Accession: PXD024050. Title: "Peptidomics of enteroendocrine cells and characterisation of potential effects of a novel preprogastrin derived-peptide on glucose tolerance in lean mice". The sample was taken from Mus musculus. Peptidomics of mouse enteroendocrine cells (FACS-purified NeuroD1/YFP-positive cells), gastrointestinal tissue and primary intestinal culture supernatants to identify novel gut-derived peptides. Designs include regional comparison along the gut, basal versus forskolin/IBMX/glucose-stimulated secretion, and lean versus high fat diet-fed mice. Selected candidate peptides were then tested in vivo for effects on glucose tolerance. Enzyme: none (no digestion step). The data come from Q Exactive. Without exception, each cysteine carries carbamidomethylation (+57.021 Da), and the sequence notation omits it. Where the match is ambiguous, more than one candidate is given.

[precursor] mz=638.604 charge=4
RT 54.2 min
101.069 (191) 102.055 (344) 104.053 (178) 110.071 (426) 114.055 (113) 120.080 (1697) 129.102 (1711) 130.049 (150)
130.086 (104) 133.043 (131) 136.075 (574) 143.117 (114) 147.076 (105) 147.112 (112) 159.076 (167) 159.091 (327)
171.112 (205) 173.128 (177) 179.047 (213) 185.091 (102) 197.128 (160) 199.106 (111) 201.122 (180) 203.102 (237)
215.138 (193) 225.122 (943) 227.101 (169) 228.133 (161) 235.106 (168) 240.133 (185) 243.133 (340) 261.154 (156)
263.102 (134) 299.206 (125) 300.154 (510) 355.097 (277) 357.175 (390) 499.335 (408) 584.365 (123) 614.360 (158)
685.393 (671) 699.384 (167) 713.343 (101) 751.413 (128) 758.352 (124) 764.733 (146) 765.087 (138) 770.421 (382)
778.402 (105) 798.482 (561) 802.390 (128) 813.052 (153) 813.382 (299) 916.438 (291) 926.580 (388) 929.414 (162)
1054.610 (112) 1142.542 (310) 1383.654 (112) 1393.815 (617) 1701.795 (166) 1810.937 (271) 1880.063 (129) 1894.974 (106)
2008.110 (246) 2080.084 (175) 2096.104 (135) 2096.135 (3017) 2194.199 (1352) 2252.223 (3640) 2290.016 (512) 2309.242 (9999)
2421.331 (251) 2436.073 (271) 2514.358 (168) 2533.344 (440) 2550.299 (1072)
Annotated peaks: 101.069 (immonium Q); 102.055 (a1); 130.049 (b1); 143.117 (internal LG-CO); 159.076 (internal AS); 171.112 (internal LG); 199.106 (internal TP); 215.138 (a2); 225.122 (b2-H2O); 227.101 (internal PE); 228.133 (internal LGG); 243.133 (b2); 300.154 (b3); 357.175 (b4); 499.335 (y4); 584.365 (y10^2+); 614.360 (y5); 685.393 (y6); 699.384 (y19^3+); 751.413 (y21^3+); 770.421 (y22^3+); 798.482 (y7); 926.580 (y8); 1393.815 (y12); 1880.063 (y17); 2096.135 (y19); 2252.223 (y21); 2309.242 (y22)
Possible peptides:
- [Acetyl]-SLGGVSEASRATPEIQKIADKVRP - near certain, 99%
Mods: acetylation on the N-terminus
Elemental formula: C109H187N33O37
Monoisotopic mass: 2550.3766 Da
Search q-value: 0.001